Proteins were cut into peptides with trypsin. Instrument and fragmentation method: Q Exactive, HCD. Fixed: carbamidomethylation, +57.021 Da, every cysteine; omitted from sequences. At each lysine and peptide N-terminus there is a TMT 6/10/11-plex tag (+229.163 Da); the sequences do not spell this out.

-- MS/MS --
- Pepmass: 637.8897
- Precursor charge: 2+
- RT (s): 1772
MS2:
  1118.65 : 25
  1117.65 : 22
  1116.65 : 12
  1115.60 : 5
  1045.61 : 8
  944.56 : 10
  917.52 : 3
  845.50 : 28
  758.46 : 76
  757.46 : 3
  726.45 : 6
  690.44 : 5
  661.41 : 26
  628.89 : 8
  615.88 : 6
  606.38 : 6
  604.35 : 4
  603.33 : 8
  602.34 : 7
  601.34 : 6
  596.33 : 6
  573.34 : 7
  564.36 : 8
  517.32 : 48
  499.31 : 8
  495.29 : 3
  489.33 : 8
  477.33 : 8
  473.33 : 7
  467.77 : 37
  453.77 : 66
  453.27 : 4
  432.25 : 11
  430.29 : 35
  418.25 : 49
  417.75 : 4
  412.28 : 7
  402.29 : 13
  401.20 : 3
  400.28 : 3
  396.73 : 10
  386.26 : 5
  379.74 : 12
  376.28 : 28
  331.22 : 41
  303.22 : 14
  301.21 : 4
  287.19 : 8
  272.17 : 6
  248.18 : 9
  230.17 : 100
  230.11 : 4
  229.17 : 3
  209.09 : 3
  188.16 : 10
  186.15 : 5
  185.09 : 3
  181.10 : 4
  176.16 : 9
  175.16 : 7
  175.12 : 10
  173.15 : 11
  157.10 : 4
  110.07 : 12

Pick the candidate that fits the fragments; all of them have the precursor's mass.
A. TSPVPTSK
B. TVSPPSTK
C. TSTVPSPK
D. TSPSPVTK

Answer: B
Matched ions (b and y): 6 for A, 11 for B, 5 for C and 6 for D.

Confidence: 0.99
Peak assignments:
m/z 157.10: int. SP-CO
m/z 185.09: int. SP
m/z 230.17: cleaved tag
m/z 303.22: a1+
m/z 331.22: b1+
m/z 376.28: y1+
m/z 379.74: y5++
m/z 402.29: a2+
m/z 412.28: b2-H2O+
m/z 430.29: b2+
m/z 477.33: y2+
m/z 489.33: a3+
m/z 499.31: b3-H2O+
m/z 517.32: b3+
m/z 564.36: y3+
m/z 628.89: p-H2O++
m/z 661.41: y4+
m/z 758.46: y5+
m/z 845.50: y6+
m/z 944.56: y7+